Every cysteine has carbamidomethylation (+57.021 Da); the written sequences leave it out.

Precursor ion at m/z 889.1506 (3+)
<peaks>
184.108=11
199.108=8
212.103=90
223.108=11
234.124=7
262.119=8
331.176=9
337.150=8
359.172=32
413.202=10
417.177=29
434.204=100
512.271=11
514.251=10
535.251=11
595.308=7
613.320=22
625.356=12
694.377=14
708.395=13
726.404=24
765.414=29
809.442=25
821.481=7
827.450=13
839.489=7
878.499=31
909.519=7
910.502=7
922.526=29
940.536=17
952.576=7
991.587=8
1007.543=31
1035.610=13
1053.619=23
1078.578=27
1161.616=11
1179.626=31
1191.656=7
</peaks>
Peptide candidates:
- TPLSDVITILPPKEEIALEATPNFG: confident, 99%
Molecular formula: C122H197N27O39
Monoisotopic mass: 2664.4262 Da
Precursor error: +1.4 ppm
Share of listed intensity explained: 73%
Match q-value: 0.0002
Neutral mass: 2664.430 Da
Order not shown by the fragments: T1-P2, L3-D5, P11-A17, L18-A20, F24-G25
Fragment matches: 184.108 is int PN-CO, 199.108 is b2, 212.103 is int PN, 223.108 is y2, 234.124 is int NF-CO, 262.119 is int NF, 337.150 is y3, 359.172 is int PNF, 413.202 is int PLSD, 417.177 is y4-NH3, 434.204 is y4, 512.271 is int PLSDV, 514.251 is b5, 535.251 is y5, 595.308 is b6-H2O, 613.320 is b6, 625.356 is int PLSDVI, 694.377 is int PPKEEI, 708.395 is b7-H2O, 726.404 is b7, 809.442 is b8-H2O, 827.450 is b8, 909.519 is b17++, 922.526 is b9-H2O, 940.536 is b9, 1035.610 is b10-H2O, 1053.619 is b10

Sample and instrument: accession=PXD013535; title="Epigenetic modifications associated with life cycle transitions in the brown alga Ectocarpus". Sample species: Ectocarpus siliculosus. Conditions of this sample: strain: Ec32; material: histones from isolated nuclei; extract: acid-extracted histones, SDS-PAGE gel band, protease digest. Proteolysis: trypsin. Mass spectrometer Q Exactive HF-X, fragmentation HCD.